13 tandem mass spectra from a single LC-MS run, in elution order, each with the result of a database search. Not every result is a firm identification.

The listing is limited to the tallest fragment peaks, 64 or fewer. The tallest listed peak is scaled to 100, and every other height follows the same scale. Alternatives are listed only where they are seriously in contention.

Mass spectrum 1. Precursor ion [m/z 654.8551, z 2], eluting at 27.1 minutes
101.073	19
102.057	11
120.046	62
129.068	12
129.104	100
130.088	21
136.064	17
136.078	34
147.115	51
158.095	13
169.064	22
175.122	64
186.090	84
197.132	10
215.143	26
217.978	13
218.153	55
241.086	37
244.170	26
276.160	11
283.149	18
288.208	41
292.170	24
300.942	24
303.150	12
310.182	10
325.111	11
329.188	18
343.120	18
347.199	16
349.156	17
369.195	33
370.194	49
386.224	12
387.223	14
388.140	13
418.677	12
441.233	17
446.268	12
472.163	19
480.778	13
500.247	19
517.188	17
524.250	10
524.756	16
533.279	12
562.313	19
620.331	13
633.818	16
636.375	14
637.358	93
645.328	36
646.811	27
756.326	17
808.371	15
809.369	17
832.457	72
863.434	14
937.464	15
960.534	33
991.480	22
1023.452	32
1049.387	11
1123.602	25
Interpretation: GQYKGETVVEAK [almost certain, 99%]
Mods: none; Formula: C57H93N15O20; Matched intensity: 37%; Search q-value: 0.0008; Stretches of unproven order: G1-Q2, G5-V8
Interpreted peaks:
mz,ion
101.07,imm. Q
102.06,imm. E
129.10,y1-H2O
130.09,y1-NH3
136.08,imm. Y
147.12,y1
158.10,a2
169.06,b2-NH3
186.09,b2
218.15,y2
329.19,y3-H2O
347.20,y3
349.16,b3
446.27,y4
480.78,y9^2
562.31,y10^2
832.46,y8
863.43,b8
1123.60,y10

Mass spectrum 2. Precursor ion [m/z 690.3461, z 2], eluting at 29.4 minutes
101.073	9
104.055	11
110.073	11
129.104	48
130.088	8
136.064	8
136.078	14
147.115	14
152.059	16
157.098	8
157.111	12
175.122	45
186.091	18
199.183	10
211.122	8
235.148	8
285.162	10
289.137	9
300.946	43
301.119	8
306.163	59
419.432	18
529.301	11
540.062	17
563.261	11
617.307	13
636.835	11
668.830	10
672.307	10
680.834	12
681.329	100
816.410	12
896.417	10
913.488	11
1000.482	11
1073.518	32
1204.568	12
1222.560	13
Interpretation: RAMAVASEQEMR as its M+1 isotope [more likely than not, 80%]
Interpreted peaks:
mz,ion
101.07,imm. Q
104.06,imm. M
157.11,y1-H2O
175.12,y1
211.12,b2-NH3
289.14,y2-NH3
306.16,y2
529.30,b5
563.26,y4
680.83,p-H2O^2
681.33,p-NH3^2
816.41,b8
1073.52,b10
1204.57,b11
1222.56,y11

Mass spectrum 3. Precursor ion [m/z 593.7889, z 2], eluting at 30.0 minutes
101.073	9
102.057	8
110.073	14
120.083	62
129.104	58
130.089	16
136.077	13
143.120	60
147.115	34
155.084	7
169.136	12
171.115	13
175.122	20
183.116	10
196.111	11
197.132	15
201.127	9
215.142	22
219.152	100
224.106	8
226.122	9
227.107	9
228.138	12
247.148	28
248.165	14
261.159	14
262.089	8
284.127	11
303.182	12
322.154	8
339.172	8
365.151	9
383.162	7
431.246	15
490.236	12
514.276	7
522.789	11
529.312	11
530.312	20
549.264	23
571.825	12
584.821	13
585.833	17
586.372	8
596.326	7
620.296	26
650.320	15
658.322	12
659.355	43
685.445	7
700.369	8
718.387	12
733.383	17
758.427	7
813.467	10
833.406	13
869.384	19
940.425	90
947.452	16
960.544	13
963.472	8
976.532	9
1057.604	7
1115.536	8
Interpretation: FVAN[Ammonia-loss]GGPAGGDGGK [about even, 40%]
Interpreted peaks:
mz,ion
120.08,imm. F
129.10,y1-H2O
130.09,y1-NH3
147.12,y1
219.15,a2
226.12,internal GPA
247.15,b2
261.16,y3
490.24,y6
658.32,y8
869.38,y11
940.43,y12

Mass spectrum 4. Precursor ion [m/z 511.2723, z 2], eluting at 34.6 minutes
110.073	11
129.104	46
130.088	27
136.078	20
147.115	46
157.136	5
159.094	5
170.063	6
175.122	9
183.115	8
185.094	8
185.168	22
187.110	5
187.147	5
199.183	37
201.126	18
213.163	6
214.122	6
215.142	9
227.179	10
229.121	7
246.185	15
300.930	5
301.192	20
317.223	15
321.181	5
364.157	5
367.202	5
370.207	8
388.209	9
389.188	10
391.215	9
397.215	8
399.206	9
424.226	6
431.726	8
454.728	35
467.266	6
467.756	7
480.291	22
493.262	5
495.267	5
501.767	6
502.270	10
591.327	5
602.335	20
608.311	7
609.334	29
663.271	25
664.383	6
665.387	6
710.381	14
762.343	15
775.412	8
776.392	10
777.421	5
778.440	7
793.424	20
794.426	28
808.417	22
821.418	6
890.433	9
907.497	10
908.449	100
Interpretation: LDT[Dehydrated]TEYAVK [highly likely, 85%]
Mods: dehydration on T3; Formula: C46H72N10O16; Matched intensity: 54%; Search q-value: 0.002; Stretches of unproven order: none
Interpreted peaks:
mz,ion
129.10,y1-H2O
130.09,y1-NH3
136.08,imm. Y
147.12,y1
185.09,internal T[Dehydrated]T
201.13,a2
229.12,b2
246.19,y2
317.22,y3
364.16,internal EYA
388.21,y7-H2O^2
397.22,y7^2
454.73,y8^2
480.29,y4
502.27,p-H2O^2
591.33,y5-H2O
609.33,y5
710.38,y6
775.41,y7-H2O
776.39,y7-NH3
793.42,y7
890.43,y8-H2O
908.45,y8

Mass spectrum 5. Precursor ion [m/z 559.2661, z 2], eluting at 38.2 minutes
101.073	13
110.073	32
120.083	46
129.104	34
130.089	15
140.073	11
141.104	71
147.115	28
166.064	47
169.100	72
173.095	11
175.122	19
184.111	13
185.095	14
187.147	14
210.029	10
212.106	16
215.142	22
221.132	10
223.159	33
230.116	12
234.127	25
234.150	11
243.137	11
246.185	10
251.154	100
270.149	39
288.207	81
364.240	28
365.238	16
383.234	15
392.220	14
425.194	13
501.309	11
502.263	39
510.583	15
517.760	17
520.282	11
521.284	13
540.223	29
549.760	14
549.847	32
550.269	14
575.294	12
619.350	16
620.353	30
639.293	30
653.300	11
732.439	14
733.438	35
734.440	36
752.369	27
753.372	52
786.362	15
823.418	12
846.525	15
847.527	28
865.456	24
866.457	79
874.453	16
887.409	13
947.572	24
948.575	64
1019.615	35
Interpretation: QTTFVDM[Oxidation]MK as its M+1 isotope [about even, 50%]; else QTTFVDMM[Oxidation]K as its M+1 isotope [about even, 40%]
These differ only in where the modification sits.
Interpreted peaks for the leading candidate:
mz,ion
101.07,a1
120.08,imm. F
129.10,y1-H2O
130.09,y1-NH3
147.12,y1
212.11,b2-H2O
230.12,b2
425.19,y3
540.22,y4
549.76,p-H2O^2
575.29,y5-CH4SO
639.29,y5
786.36,y6
823.42,y7-CH4SO
887.41,y7

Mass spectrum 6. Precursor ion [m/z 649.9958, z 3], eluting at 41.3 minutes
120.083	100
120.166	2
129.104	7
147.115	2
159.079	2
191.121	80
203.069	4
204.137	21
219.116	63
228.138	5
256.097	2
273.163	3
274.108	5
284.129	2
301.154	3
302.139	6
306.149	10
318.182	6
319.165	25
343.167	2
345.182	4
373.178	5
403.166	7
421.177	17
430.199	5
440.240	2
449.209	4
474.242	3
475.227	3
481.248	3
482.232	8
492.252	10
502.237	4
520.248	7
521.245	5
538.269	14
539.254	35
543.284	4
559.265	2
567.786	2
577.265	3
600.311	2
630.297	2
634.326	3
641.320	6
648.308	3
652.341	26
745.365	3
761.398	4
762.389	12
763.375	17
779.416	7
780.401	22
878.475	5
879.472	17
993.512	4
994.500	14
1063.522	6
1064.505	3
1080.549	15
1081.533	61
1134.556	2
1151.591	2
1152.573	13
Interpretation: LGFDSFISRETM[Oxidation]IAESK as its M+1 isotope [less likely, 35%]
Interpreted peaks:
mz,ion
120.08,imm. F
129.10,y1-H2O
147.12,y1
318.18,b3
345.18,y3-H2O
492.25,a5
502.24,b5-H2O
520.25,b5
567.79,b10-H2O^2
762.39,b7-H2O
780.40,b7
1063.52,y9-NH3
1080.55,y9
1134.56,b10-H2O
1152.57,b10

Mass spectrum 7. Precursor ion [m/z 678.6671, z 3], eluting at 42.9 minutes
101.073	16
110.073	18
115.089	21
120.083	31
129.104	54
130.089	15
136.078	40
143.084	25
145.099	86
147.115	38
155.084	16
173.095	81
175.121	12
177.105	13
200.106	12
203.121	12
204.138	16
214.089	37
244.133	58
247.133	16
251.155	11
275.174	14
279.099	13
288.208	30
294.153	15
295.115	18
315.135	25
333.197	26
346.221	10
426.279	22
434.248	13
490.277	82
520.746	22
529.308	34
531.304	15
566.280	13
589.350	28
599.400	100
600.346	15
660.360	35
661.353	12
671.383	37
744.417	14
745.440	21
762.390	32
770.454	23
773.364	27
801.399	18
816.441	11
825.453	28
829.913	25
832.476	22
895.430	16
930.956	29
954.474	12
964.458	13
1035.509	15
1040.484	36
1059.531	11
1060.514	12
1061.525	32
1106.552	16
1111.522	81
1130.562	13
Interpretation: TAAMISSQHAAYGPWDAAGK as its M+1 isotope [almost certain, 99%]
Mods: none; Formula: C89H133N25O28S; Matched intensity: 38%; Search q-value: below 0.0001; Stretches of unproven order: T1-A2, S6-H9, G13-A17
Interpreted peaks:
mz,ion
101.07,imm. Q
110.07,imm. H
129.10,y1-H2O
130.09,y1-NH3
136.08,imm. Y
145.10,a2
147.12,y1
155.08,b2-H2O
173.10,b2
200.11,internal AAG
204.14,y2
244.13,b3
275.17,y3
315.14,internal DAAG
773.36,y15^2
801.40,y8
829.91,y16^2
895.43,y17^2
930.96,y18^2
964.46,y9
1035.51,y10
1106.55,y11

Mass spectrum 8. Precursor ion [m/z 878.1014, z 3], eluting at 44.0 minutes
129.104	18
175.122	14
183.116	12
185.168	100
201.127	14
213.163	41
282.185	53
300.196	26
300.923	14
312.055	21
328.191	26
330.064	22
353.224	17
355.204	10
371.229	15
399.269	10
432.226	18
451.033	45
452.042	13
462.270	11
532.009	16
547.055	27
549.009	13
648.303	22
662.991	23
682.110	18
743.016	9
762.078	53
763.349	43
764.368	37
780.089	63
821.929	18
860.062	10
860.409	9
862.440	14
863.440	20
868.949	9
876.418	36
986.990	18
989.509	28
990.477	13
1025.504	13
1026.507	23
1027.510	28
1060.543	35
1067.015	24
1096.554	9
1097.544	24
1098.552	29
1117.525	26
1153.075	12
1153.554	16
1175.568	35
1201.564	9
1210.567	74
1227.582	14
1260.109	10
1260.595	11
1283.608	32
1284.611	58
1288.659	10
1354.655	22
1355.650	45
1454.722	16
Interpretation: IVDATC[Carbamidomethyl]SNEPEKLN[Deamidated]AILDTDEGAR [almost certain, 99%]
Mods: carbamidomethylation on C6 and deamidation on N14; Formula: C108H178N30O44S; Matched intensity: 37%; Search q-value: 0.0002; Stretches of unproven order: S7-E9, P10-K12, L17-D18, T19-D20, E21-A23
Interpreted peaks:
mz,ion
175.12,y1
185.17,a2
213.16,b2
300.20,a3
328.19,b3
355.20,internal PEK
432.23,y4
648.30,y6
821.93,y15^2
876.42,y8
986.99,y18^2
989.51,y9
1060.54,y10
1067.02,y19^2
1117.53,y20^2
1175.57,y11
1201.56,y22-H2O^2
1210.57,y22^2
1260.11,y23^2
1288.66,y12

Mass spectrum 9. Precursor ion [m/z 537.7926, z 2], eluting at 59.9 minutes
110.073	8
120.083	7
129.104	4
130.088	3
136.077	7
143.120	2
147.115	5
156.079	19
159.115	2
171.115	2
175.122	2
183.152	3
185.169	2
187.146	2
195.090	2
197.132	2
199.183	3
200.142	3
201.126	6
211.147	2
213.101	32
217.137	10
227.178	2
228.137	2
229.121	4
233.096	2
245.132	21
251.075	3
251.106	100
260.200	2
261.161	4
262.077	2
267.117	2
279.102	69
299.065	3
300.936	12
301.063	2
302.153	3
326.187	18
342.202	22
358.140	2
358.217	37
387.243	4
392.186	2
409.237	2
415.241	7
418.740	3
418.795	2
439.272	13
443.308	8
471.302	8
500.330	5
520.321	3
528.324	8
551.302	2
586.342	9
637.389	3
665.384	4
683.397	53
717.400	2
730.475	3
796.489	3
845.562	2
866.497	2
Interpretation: DYIPFLIGH [almost certain, 99%]
Mods: none; Formula: C53H75N11O13; Matched intensity: 80%; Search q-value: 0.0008; Stretches of unproven order: D1-Y2
Interpreted peaks:
mz,ion
110.07,imm. H
120.08,imm. F
136.08,imm. Y
143.12,internal IG-CO
156.08,y1
171.12,internal IG
183.15,internal IP-CO
195.09,y2-H2O
199.18,internal LI-CO
211.15,internal IP
213.10,y2
217.14,internal PF-CO
227.18,internal LI
245.13,internal PF
251.11,a2
261.16,internal FL
279.10,b2
326.19,y3
342.20,y6^2
358.22,internal IPF
392.19,b3
439.27,y4
471.30,internal IPFL
528.32,internal PFLIG
586.34,y5
683.40,y6
796.49,y7

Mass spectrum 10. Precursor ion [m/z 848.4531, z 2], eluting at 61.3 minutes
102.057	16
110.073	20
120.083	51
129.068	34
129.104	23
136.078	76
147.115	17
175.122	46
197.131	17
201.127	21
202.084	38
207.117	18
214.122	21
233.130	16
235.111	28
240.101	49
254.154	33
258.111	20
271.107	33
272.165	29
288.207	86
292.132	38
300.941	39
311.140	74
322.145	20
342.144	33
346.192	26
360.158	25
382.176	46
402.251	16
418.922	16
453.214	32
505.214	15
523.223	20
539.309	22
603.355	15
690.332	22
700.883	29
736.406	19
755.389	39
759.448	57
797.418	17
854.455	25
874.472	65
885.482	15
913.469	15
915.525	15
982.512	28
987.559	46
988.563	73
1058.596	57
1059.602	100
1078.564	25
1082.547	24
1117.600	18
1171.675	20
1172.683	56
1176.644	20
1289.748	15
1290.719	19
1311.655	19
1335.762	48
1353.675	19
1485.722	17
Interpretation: SNSAYLAIDGVLSDIR as its M+2 isotope [almost certain, 99%]
Mods: none; Formula: C73H120N20O26; Matched intensity: 43%; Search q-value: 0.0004; Stretches of unproven order: S1-N2, S3-A4, G10-V11, L12-D14
Interpreted peaks:
mz,ion
136.08,imm. Y
175.12,y1
202.08,b2
271.11,b3-H2O
288.21,y2
322.15,internal SAY
342.14,b4-H2O
360.16,b4
505.21,b5-H2O
523.22,b5
603.36,y5
759.45,y7
874.47,y8
987.56,y9
988.56,y9 isotope
1058.60,y10
1059.60,y10 isotope
1171.68,y11
1172.68,y11 isotope

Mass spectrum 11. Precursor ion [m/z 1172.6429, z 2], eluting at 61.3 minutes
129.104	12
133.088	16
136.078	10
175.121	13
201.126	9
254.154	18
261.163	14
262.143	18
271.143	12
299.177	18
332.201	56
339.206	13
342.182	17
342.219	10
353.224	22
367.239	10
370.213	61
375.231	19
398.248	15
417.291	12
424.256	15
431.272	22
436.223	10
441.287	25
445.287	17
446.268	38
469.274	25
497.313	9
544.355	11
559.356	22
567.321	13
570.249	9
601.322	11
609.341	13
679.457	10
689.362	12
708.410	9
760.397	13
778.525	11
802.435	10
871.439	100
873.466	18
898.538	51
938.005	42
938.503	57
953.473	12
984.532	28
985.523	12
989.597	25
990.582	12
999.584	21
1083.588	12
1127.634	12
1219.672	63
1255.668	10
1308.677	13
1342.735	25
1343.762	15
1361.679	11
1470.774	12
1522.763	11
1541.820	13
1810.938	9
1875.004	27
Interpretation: IFALVEEAQSQQTPLELAIDK as its M+1 isotope [almost certain, 99%]
Mods: none; Formula: C105H171N25O35; Matched intensity: 33%; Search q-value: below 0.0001; Stretches of unproven order: I1-F2, S10-Q11, P14-E16, D20-K21
Interpreted peaks:
mz,ion
129.10,y1-H2O
261.16,b2
262.14,y2
332.20,b3
375.23,y3
417.29,a4
431.27,internal FALV
445.29,b4
446.27,y4
544.36,b5
559.36,y5
802.44,b7
873.47,b8
898.54,y8
984.53,b9-NH3
999.58,y9
1127.63,y10
1342.74,y12
1470.77,y13
1541.82,y14

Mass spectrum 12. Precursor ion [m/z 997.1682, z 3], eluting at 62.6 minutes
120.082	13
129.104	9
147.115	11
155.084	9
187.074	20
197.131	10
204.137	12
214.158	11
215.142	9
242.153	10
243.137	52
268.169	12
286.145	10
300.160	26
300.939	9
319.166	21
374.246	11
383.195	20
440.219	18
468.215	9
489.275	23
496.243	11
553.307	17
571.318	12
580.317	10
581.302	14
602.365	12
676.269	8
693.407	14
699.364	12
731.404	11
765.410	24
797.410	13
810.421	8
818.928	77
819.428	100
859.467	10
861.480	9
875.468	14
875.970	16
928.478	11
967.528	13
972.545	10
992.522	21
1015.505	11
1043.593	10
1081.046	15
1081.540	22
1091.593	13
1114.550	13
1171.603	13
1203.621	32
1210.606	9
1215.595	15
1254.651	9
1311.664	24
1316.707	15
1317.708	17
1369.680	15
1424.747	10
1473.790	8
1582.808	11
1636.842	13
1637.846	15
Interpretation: QLENITEPLATMAFDVTGEYPHDQLR as its M+1 isotope [about even, 60%]
Interpreted peaks:
mz,ion
120.08,imm. F
214.16,a2
242.15,b2
468.22,b4-NH3
580.32,b5-H2O
581.30,b5-NH3
765.41,y6
810.42,b7-H2O
928.48,y7
1081.05,y19^2
1081.54,y19^2 isotope
1091.59,b10-H2O
1114.55,y9
1215.60,y10

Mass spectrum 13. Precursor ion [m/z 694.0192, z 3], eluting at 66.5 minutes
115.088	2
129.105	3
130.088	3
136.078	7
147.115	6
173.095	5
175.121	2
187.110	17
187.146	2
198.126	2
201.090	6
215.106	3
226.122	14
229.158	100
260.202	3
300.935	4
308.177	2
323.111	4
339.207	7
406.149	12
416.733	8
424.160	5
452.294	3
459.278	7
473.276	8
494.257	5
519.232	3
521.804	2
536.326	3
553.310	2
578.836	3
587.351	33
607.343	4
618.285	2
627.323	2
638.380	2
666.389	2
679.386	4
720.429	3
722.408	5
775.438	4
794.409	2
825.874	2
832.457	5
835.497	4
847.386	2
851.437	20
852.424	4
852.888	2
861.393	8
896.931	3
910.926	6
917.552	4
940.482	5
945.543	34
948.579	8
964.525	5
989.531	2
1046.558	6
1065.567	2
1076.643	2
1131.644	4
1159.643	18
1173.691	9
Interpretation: no peptide assigned

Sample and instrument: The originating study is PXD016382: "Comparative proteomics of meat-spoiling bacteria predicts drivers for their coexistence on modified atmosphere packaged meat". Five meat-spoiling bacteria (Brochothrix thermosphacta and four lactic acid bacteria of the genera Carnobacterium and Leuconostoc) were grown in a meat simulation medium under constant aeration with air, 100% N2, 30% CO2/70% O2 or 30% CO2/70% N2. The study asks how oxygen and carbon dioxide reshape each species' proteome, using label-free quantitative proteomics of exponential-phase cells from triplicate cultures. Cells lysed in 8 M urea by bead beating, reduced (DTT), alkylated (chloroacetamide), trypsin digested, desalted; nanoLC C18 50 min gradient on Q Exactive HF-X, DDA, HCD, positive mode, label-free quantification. Sample conditions: material: bacterial cells; medium: meat simulation medium; time: exponential growth phase. The proteins were cleaved with trypsin. Fragmentation was carried out by HCD, with Q Exactive HF-X as the instrument.